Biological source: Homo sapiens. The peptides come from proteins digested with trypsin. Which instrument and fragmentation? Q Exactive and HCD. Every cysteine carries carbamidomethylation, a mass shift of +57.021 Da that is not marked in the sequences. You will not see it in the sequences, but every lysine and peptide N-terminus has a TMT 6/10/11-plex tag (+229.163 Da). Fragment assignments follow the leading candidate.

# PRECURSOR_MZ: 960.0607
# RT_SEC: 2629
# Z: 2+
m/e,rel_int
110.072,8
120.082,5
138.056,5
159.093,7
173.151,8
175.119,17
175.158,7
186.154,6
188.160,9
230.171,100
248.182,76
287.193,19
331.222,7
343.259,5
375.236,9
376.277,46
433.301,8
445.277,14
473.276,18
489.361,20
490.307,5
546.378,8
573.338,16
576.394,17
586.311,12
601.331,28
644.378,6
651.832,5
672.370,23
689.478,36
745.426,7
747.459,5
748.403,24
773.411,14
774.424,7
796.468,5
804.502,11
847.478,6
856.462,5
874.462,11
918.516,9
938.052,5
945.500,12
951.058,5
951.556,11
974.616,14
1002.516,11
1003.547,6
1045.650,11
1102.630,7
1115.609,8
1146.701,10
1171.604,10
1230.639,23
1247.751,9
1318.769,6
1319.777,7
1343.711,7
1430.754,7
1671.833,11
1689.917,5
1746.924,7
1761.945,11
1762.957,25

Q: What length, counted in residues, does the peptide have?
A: The peptide has 14 residues.

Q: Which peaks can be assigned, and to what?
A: 159.093 imm. W | 230.171 whole tag | 287.193 b1 | 376.277 y1 | 445.277 a2 | 473.276 b2 | 489.361 y2 | 573.338 a3 | 576.394 y3 | 601.331 b3 | 644.378 a4 | 672.370 b4 | 689.478 y4 | 745.426 a5 | 773.411 b5 | 804.502 y5 | 856.462 b6-18 | 874.462 b6 | 945.500 b7 | 951.058 p-18^2 | 951.556 p-17^2 | 974.616 y7 | 1002.516 b8 | 1045.650 y8 | 1115.609 b9 | 1146.701 y9 | 1230.639 b10 | 1247.751 y10 | 1318.769 y11 | 1319.777 y11 isotope | 1343.711 b11 | 1430.754 b12

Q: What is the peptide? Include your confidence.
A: GWQATTAGLDLSLK
Confidence: confident
Could also be: none found

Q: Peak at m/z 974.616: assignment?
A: m/z 974.616 is y7: the last 7 residues (GLDLSLK), charge 1+.

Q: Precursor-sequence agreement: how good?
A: By calculation the m/z is 960.0538, which means an error of +7.2 ppm.

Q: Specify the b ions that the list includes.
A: b1, b2, b3, b4, b5, b6, b7, b8, b9, b10, b11 and b12.